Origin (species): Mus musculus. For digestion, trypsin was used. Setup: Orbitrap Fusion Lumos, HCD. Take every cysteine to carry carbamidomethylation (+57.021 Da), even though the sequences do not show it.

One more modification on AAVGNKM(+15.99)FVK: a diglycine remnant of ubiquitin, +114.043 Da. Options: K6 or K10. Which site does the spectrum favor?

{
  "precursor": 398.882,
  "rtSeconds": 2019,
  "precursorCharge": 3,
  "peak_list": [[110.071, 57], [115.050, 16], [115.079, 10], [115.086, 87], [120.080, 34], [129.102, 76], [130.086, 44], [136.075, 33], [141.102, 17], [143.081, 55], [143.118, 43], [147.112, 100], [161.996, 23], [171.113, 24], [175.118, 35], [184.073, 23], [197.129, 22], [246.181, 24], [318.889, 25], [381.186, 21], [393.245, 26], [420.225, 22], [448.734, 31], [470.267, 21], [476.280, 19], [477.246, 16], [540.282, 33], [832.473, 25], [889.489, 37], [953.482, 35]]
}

Evidence: y1 at 147.112, y3 at 393.245 and y4 at 540.282. Fits K6. Does not fit K10. AAVGNK(+114.04)M(+15.99)FVK, modified at K6.

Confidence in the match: 99%
Explained peaks: [(115.079, "y2-NH3++"), (115.086, "a2"), (120.080, "imm. F"), (129.102, "y1-H2O"), (130.086, "y1-NH3"), (143.081, "b2"), (143.118, "int AV-CO"), (147.112, "y1"), (171.113, "int AV"), (197.129, "y3++"), (246.181, "y2"), (393.245, "y3"), (448.734, "y6++"), (477.246, "y7++"), (540.282, "y4"), (889.489, "y7-CH4SO"), (953.482, "y7")]